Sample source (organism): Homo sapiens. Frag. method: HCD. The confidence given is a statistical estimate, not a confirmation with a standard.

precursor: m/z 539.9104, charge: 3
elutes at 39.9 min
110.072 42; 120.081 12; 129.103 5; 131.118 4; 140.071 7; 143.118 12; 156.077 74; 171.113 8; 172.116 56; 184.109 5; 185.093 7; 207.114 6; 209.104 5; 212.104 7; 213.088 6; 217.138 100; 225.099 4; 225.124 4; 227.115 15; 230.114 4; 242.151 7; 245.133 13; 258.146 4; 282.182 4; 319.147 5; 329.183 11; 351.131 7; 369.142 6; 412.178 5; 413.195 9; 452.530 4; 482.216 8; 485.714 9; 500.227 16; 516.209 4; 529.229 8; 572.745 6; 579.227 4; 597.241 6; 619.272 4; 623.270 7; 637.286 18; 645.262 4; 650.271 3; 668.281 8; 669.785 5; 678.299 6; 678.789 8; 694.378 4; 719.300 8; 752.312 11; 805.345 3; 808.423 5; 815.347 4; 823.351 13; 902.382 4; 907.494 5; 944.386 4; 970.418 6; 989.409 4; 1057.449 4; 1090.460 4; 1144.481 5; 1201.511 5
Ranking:
  MLQTSSFAN[Deamidated]HSWAH (0.99)
Mods: deamidation on N9; Theoretical neutral mass: 1616.7042 Da; Mass error: +3.2 ppm; Share of listed intensity explained: 65%; Bond coverage: 12 of 13; Protein: T-cell surface glycoprotein CD1e, membrane-associated (CD1E, P15812); Residues: 39-52
Explained peaks:
* 217.138 = a2+
* 156.077 = y1+
* 110.072 = H immonium
* 637.286 = y5+
* 500.227 = y4+
* 227.115 = y2+
* 245.133 = b2+
* 823.351 = y7+
* 120.081 = F immonium
* 752.312 = y6+
* 413.195 = y3+
* 485.714 = y8++
* 678.789 = y12-NH3++
* 482.216 = y4-H2O+
* 529.229 = y9++
* 212.104 = int(QT-H2O)
* 623.270 = y11++
* 242.151 = int(LQ)
* 572.745 = y10++
* 970.418 = y8+
* 678.299 = y12-H2O++
* 209.104 = y2-H2O+
* 412.178 = y7++
* 1144.481 = y10+
* 319.147 = y5++
* 1057.449 = y9+
* 225.099 = int(HS)
* 230.114 = int(QT)
* 619.272 = y5-H2O+
* 805.345 = y7-H2O+